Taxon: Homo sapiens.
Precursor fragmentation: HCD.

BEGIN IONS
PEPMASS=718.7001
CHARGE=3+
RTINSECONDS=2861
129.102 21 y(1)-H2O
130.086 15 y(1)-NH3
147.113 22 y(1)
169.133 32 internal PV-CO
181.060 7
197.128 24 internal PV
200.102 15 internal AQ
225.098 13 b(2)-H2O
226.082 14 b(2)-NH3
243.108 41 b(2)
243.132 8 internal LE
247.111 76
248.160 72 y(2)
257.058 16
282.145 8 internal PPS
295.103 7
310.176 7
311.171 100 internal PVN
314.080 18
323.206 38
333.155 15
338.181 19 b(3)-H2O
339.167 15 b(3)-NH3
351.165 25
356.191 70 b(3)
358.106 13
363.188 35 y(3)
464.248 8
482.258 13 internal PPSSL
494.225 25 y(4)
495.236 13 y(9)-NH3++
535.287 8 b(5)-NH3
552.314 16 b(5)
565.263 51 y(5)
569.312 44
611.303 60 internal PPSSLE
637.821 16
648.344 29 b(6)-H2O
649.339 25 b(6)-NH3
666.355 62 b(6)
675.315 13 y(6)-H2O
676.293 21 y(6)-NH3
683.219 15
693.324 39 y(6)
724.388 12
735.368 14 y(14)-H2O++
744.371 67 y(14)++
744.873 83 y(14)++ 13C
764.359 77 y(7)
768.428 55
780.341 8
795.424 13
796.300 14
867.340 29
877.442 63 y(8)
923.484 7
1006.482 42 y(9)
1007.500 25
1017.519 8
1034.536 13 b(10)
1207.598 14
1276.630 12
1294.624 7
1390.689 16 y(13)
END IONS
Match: QNLPVNPPSSLEIAQAMDTK picked at isotope +1 - 0.90
Bonds covered: 15 of 19
Neutral mass: 2153.078 Da (M+1 peak)
Order not fixed by the main ion series: Q1-N2, P4-V5, P8-S10